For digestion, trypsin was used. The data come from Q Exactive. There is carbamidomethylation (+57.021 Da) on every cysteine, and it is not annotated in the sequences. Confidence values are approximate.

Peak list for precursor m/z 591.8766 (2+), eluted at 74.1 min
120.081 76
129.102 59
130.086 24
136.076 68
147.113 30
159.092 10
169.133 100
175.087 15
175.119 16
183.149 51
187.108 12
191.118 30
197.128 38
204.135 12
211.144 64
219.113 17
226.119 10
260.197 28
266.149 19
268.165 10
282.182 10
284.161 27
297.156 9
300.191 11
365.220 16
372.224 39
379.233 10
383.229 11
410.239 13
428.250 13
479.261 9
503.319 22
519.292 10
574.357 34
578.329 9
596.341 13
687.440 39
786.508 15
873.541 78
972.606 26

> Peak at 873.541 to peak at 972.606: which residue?
The difference is 99.065, which corresponds to valine (V), residue mass 99.068.

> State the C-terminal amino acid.
Lysine, symbol K.

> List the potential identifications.
LPVSVLAGSVIK [0.99]

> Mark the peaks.
129.10  y1-H2O
130.09  y1-NH3
147.11  y1
183.15  a2
211.14  b2
260.20  y2
266.15  internal PVS-H2O
282.18  internal SVL-H2O
284.16  internal PVS
300.19  internal SVL
379.23  b4-H2O
383.23  internal PVSV
503.32  y5
574.36  y6
687.44  y7
786.51  y8
873.54  y9
972.61  y10

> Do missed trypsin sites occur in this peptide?
None were missed.

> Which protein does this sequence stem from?
UDP-N-acetylmuramate--L-alanine ligase (murC, Q73NR7), residues 142 to 153.

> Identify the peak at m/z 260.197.
Peak at m/z 260.197, assigned y2: the last 2 residues (IK), charge 1+.